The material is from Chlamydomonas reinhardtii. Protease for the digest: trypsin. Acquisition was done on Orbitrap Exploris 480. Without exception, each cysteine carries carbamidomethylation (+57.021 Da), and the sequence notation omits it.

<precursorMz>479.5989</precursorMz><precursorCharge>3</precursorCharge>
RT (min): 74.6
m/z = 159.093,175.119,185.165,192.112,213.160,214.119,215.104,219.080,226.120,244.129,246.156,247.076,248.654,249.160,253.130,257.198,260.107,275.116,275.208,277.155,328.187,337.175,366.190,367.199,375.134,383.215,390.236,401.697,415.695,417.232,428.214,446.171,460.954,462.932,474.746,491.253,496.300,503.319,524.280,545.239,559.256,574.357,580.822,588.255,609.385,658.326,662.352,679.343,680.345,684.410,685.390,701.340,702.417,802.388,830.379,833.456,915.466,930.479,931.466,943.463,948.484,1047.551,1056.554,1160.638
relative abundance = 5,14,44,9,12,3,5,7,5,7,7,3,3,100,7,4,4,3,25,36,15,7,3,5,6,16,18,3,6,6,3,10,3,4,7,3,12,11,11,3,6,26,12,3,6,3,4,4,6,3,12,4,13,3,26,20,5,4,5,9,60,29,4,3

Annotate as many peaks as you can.
y2 at 275.208, y4 at 503.319, y5 at 574.357, y6 at 702.417, y7 at 833.456, y7^2+ at 417.232, y8 at 948.484, y8^2+ at 474.746, y9^2+ at 524.280, y10 at 1160.638, y10^2+ at 580.822, y11^2+ at 662.352, b2 at 277.155, b3 at 390.236, b9 at 1047.551, y2-H2O at 257.198, y6-H2O at 684.410, y6-NH3 at 685.390, y8-H2O at 930.479, a2 at 249.160, internal LV-CO at 185.165, internal LV at 213.160, internal VD at 215.104, internal DM-CO at 219.080, internal DK at 244.129, internal DM at 247.076, internal MQ at 260.107, internal LVD at 328.187, internal DMQ at 375.134, internal QALD at 428.214, internal DMQA at 446.171, internal YLVD at 491.253

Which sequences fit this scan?
1. LYLVDMQALDKK [99%]